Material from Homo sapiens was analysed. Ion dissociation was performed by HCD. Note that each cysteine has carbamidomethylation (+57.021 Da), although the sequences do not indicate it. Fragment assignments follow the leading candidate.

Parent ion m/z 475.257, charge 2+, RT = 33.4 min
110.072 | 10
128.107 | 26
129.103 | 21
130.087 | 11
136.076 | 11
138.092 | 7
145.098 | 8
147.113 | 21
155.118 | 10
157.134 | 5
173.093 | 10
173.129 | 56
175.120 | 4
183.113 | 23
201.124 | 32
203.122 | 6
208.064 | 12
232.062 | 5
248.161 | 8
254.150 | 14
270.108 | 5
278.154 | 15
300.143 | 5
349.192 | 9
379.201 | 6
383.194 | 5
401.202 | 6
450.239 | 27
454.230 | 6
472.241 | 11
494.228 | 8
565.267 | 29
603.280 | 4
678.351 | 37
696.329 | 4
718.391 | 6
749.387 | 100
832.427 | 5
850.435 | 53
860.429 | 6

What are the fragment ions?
{"y1-H2O": 129.10, "y1-NH3": 130.09, "TA-CO internal": 145.10, "y1": 147.11, "TA internal": 173.09, "a2": 173.13, "b2-H2O": 183.11, "b2": 201.12, "b3-H2O": 254.15, "y2": 278.15, "y3": 349.19, "TALD internal": 401.20, "y4": 450.24, "y5": 565.27, "y6": 678.35, "y7": 749.39, "y8-H2O": 832.43, "y8": 850.44}

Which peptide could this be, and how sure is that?
VTALDTAMK
Assignment confidence: very strong

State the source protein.
Bridging integrator 3 (BIN3, Q9NQY0), residues 82 to 90.

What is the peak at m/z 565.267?
m/z 565.267 represents y5, namely the last 5 residues (DTAMK), charge 1+.

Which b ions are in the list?
b2.